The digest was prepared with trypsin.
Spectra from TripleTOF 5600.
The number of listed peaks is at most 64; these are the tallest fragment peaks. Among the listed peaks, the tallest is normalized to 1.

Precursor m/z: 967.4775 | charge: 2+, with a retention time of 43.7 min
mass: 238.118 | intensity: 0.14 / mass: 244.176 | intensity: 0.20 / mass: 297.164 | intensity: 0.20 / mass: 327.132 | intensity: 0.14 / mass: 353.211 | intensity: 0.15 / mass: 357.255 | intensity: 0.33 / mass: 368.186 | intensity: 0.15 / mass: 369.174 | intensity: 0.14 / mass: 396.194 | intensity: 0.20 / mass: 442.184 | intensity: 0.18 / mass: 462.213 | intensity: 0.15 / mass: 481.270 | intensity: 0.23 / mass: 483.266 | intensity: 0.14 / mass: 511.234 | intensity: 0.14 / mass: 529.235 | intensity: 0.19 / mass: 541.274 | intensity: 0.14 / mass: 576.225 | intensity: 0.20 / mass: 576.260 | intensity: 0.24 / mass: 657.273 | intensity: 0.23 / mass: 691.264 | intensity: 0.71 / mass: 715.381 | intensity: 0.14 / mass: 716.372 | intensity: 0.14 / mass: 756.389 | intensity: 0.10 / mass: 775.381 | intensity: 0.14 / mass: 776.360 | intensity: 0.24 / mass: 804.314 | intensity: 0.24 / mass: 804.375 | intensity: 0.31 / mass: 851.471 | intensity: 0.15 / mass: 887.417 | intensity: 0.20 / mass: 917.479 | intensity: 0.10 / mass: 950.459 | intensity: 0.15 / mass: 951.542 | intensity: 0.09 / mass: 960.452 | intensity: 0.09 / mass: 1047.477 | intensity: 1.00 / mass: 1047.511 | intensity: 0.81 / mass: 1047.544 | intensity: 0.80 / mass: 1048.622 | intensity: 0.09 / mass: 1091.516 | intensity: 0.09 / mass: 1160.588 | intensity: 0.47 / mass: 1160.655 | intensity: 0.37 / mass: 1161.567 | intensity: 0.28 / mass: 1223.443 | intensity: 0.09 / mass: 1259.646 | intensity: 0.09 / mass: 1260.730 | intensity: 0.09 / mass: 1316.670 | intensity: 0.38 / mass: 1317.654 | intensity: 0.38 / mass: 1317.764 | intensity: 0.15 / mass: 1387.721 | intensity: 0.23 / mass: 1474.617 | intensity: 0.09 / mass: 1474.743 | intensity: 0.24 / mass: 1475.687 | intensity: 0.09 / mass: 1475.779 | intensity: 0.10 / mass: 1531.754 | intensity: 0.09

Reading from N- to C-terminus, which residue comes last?
That is lysine (K).

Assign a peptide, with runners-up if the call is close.
ATTDASAGVLPFSEDDLPK
P(correct): 0.99

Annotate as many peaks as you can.
y2 at 244.176 | y3 at 357.255 | b5-H2O at 442.184 | b6-H2O at 529.235 | int(PFSED) at 576.225 | b8-H2O at 657.273 | int(PFSEDD) at 691.264 | y6 at 716.372 | b10 at 887.417 | y8 at 950.459 | y9 at 1047.511 | y10 at 1160.588 | y11 at 1259.646 | y12 at 1316.670 | y12 isotope at 1317.654 | y13 at 1387.721 | y14 at 1474.743